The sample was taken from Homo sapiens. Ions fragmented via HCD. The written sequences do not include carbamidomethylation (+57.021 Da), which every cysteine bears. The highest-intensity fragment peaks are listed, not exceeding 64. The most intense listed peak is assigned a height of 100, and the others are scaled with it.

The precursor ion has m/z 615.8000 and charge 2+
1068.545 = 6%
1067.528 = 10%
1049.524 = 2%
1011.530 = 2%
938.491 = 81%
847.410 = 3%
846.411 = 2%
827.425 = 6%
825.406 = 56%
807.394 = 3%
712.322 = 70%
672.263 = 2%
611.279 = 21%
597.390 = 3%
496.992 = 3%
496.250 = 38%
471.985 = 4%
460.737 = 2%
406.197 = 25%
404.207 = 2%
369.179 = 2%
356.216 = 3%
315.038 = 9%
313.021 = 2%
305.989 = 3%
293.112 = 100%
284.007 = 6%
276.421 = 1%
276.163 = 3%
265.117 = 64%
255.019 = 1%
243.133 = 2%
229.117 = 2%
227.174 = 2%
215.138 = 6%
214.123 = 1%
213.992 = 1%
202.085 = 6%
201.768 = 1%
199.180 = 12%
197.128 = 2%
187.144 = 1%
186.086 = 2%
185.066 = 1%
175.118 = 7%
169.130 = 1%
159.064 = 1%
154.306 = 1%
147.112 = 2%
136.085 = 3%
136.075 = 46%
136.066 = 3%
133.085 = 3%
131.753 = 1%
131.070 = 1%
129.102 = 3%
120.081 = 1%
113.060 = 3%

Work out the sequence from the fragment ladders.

The precursor appears at m/z 615.8000 with charge 2+; its neutral mass is 1229.585 Da.

y series from the C-terminal end, starting value H2O + H+ (19.018):
y1 175.118: +156.100 = R
y2 276.163: +101.045 = T
y4 496.250: +220.087 = a gap (could be G + Y, in either order)
y5 611.279: +115.029 = D
y6 712.322: +101.043 = T
y7 825.406: +113.084 = L/I
y8 938.491: +113.085 = L/I
y9 1067.528: +129.037 = E
Delta (MH+ - last y): 163.06 = Y

Here is the b series, read from the N-terminus and starting from a proton (1.007):
b2 293.112: +292.105 = a gap (could be E + Y, in either order)
b3 406.197: +113.085 = L/I

From these steps alone: YELLTD[220.087 Da]TR. I and L are not distinguished.

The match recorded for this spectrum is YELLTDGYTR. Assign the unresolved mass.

220.087: GY, 220.085 by calculation
The whole peptide comes to 1229.593 Da, against 1229.585 measured.

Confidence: 99%
Assigned peaks: 175.12: y1 | 276.16: y2 | 496.25: y4 | 611.28: y5 | 712.32: y6 | 825.41: y7 | 938.49: y8 | 1067.53: y9 | 293.11: b2 | 406.20: b3 | 807.39: y7-H2O | 404.21: y7-H2O^2 | 1049.52: y9-H2O | 265.12: a2 | 187.14: internal-LT-CO | 197.13: internal-LT-H2O | 199.18: internal-LL-CO | 215.14: internal-LT | 227.17: internal-LL | 243.13: internal-EL | 356.22: internal-ELL | 136.08: immonium Y